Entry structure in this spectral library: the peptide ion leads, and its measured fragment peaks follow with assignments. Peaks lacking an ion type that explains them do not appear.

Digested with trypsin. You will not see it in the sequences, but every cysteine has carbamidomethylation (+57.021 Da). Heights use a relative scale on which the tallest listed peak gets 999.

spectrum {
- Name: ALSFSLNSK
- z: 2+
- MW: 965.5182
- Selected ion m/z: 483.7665
# Ion m/z,Abund,ion
782.406,92,y7
695.375,71,y6
548.303,174,y5
461.272,44,y4
382.699,45,y7-H2O 2+
348.189,104,y3
331.162,47,y3-NH3
330.180,26,y3-H2O
322.140,30,SFS internal
315.167,14,SLN internal
304.129,34,SFS-H2O internal
272.160,46,b3
254.151,26,b3-H2O
235.108,38,SF internal
234.145,51,y2
207.113,152,SF-CO internal
201.124,50,LS internal
185.129,216,b2
173.128,55,LS-CO internal
157.134,999,a2
147.113,68,y1
130.086,46,y1-NH3
129.102,120,y1-H2O
120.081,193,imm. F
87.056,23,imm. N
86.097,788,imm. L/I
84.082,73,imm. K-NH3
}
Match confidence: 98%

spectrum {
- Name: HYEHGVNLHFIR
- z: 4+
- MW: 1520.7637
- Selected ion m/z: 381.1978
# Ion m/z,Abund,ion
572.329,126,y4
435.271,281,y3
430.171,39,b3
419.185,93,b7 2+
412.162,103,b3-H2O
301.130,74,b2
288.203,93,y2
286.669,100,y4 2+
228.135,89,NL internal
175.119,224,y1
136.075,101,imm. Y
120.081,341,imm. F
110.072,999,imm. H
}
Match confidence: 99%

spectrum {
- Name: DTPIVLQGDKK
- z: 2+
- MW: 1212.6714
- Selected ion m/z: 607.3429
# Ion m/z,Abund,ion
997.609,257,y9
900.548,147,y8
787.466,506,y7
688.398,327,y6
639.381,346,b6
598.339,46,p-H2O 2+
575.317,116,y5
549.831,53,y10 2+
499.306,999,y9 2+
447.257,131,y4
427.217,62,b4
310.212,169,PIV internal
296.124,159,b3-H2O
275.208,341,y2
217.082,172,b2
211.145,287,PI internal
199.071,62,b2-H2O
189.088,418,a2
183.149,696,PI-CO internal
147.113,194,y1
129.102,310,y1-H2O
86.097,55,imm. L/I
84.082,128,imm. K-NH3
84.045,58,imm. Q-NH3
}
Match confidence: 99%